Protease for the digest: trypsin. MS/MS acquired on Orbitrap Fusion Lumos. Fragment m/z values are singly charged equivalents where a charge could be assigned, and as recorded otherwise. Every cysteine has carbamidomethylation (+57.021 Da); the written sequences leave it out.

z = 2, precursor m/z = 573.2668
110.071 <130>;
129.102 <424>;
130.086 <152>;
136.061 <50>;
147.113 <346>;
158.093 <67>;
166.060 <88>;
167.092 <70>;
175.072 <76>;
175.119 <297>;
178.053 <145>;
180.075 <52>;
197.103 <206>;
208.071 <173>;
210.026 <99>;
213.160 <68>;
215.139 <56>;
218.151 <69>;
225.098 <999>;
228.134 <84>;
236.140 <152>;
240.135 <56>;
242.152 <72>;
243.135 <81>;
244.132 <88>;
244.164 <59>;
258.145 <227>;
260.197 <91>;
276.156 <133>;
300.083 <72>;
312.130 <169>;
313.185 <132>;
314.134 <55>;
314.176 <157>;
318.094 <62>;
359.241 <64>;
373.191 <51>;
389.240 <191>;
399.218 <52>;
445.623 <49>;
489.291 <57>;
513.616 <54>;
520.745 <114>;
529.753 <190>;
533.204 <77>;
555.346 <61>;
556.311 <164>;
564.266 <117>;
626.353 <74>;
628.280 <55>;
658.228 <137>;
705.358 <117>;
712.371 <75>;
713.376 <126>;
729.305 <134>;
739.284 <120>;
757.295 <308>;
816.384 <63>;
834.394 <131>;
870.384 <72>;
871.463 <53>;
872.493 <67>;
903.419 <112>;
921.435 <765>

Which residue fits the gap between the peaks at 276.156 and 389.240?
gap=113.084; residue=leucine or isoleucine (L/I); residue mass=113.084

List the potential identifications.
SHSECGVLEK (confidence 99%)

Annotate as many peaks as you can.
225.10 (b2), 921.44 (y8), 129.10 (y1-H2O), 147.11 (y1), 757.30 (b7), 258.15 (y2-H2O), 197.10 (a2), 389.24 (y3), 529.75 (y9(2+)), 312.13 (b3), 130.09 (y1-NH3), 658.23 (b6), 276.16 (y2), 834.39 (y7), 110.07 (imm H), 739.28 (b7-H2O), 705.36 (y6), 564.27 (p-H2O(2+)), 520.75 (y9-H2O(2+)), 903.42 (y8-H2O), 243.14 (internal LE), 870.38 (b8), 213.16 (internal VL), 816.38 (y7-H2O), 215.14 (internal LE-CO)

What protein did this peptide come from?
Probable ATP-dependent RNA helicase DDX20 (Ddx20, Q9JJY4), residues 520 to 529.

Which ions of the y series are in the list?
y1, y2, y3, y6, y7, y8 and y9.

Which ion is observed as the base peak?
The m/z 225.098 peak is b2, meaning the first 2 residues (SH), charge 1+.

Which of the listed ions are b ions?
b2, b3, b6, b7 and b8.